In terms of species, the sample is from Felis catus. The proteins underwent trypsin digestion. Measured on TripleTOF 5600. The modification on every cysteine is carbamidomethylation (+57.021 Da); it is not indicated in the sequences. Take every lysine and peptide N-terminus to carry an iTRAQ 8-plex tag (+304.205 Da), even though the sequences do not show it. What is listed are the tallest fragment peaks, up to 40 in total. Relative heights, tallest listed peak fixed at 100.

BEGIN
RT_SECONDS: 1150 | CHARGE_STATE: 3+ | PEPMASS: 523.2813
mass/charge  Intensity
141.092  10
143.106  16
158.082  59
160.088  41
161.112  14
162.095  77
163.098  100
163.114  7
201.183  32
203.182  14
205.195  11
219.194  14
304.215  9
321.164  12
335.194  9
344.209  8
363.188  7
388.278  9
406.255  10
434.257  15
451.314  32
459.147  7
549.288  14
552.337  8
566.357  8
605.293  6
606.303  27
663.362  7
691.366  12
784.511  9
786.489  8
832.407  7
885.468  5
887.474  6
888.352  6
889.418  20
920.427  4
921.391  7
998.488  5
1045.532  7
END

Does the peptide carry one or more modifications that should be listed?
No.

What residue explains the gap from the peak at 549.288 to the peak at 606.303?
Measured gap 57.015 versus residue mass 57.021: a match to glycine (G).

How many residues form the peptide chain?
Length: 9 residues.

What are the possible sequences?
EDGPEGLDK (confidence 0.99)

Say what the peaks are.
451.314 = y_1 | 606.303 = b_3 | 889.418 = b_6 | 434.257 = b_1 | 549.288 = b_2 | 406.255 = a_1 | 832.407 = b_5

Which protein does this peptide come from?
TEA domain transcription factor 3 (TEAD3, A0ABI8A4W8), residues 136 to 144.

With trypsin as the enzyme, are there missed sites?
None.

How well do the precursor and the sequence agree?
Compared with the calculated m/z (523.2856), the error amounts to -8.3 ppm.

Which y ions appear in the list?
y1.